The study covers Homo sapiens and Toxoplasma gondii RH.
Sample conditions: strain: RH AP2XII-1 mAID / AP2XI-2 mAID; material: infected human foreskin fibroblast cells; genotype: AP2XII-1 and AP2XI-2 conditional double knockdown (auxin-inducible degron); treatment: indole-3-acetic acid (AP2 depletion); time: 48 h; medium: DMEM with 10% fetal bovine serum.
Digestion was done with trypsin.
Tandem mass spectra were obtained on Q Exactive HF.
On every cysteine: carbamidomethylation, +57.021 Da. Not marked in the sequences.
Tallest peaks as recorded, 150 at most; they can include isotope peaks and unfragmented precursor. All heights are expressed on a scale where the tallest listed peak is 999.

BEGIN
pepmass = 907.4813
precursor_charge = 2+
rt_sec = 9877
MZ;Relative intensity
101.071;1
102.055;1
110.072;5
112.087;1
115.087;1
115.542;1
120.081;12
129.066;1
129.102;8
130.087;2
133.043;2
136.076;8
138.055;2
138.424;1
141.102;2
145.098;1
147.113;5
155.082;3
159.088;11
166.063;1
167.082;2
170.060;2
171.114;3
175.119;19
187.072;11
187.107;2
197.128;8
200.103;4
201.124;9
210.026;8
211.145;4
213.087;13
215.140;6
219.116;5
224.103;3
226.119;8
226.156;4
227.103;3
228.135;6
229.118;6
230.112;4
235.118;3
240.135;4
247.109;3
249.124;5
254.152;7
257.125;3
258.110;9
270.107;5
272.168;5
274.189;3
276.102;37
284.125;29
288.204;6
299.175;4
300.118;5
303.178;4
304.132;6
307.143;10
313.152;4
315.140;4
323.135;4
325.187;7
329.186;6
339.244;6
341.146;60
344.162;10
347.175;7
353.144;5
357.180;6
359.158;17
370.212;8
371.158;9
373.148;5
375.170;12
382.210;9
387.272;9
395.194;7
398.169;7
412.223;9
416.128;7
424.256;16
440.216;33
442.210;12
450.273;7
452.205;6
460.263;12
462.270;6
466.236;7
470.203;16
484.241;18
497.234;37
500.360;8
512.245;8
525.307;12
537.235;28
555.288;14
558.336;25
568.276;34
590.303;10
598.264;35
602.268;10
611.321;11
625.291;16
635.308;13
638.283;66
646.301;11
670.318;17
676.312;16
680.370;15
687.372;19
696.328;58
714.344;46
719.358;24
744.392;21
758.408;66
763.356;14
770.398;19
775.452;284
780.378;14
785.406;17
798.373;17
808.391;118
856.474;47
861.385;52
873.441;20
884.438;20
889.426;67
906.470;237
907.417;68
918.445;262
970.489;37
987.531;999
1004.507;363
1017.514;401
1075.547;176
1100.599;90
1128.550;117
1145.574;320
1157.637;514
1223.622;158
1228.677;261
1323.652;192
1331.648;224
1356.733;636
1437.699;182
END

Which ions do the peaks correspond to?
{"112.087": "imm(R-NH3)", "171.114": "internal GI", "175.119": "y1", "187.072": "b2", "200.103": "internal GAA", "201.124": "internal TV", "211.145": "internal IP", "213.087": "internal PD", "228.135": "internal VGA", "230.112": "a3", "257.125": "internal GAAG", "258.110": "b3", "270.107": "internal PDG", "274.189": "y2", "341.146": "b4-H2O", "359.158": "b4", "387.272": "y3", "440.216": "b5-H2O", "497.234": "b6-H2O", "500.360": "y4", "568.276": "b7-H2O", "696.328": "b9-H2O", "714.344": "b9", "775.452": "y7", "987.531": "y9", "1157.637": "y11", "1228.677": "y12", "1356.733": "y14"}

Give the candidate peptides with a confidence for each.
DAATVGAAGIPDGSMILVR - 0.99
Probably co-isolated: AGM[+15.9949]VLTFAPVGLTTECK/2 at m/z 905.96, with b2 129.066, y1 147.113, b3 276.102, y2 307.143, b4 375.170, y4 537.235, y5 638.283, y7 808.391, y9 1004.507, y10 1075.547